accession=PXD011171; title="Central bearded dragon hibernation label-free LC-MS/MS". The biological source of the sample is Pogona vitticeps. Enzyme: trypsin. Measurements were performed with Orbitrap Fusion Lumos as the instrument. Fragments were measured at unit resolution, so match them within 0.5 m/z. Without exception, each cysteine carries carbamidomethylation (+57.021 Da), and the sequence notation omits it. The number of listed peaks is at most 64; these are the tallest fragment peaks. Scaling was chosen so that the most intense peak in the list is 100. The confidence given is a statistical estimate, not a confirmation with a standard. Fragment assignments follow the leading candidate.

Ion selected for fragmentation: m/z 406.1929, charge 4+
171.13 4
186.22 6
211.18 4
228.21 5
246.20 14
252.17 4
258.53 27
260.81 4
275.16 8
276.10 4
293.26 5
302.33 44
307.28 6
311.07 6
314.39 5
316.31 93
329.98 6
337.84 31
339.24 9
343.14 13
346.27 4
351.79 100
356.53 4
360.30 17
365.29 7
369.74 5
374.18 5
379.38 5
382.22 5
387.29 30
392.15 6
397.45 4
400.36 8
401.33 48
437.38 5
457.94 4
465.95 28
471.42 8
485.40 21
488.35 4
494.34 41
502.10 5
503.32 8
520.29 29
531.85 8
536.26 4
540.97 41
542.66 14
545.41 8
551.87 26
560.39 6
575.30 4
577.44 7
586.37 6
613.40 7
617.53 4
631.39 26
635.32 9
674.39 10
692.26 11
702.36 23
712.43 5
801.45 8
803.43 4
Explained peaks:
- y2 +VK, 246.20
- y3 +N, 360.30
- y4 +C, 520.29
- y5 +D, 635.32
- y6 +G, 692.26
- b3 +ARH, 365.29
- b5 +EH, 631.39
- b5²⁺, 316.31
- b6 +A, 702.36
- b6²⁺, 351.79
- b7 +V, 801.45
- b7²⁺, 401.33
- b8²⁺ +E, 465.95
- b10²⁺ +GD, 551.87
- y4-NH3, 503.32
- b2-NH3, 211.18
- b5-H2O, 613.40
- b9-H2O²⁺, 485.40
- b9²⁺ or b4, 494.34
- a6 or y6-H2O, 674.39
Best hit: ARHEHAVEGDCNVK, probability 99%
Calculated mass: 1620.7427 Da
Bonds covered: 9 of 13
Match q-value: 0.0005
Protein: Alpha-2-HS-glycoprotein (AHSG, A0A6J0V3W9)
Protein's organism: Pogona vitticeps
Neutral mass: 1620.742 Da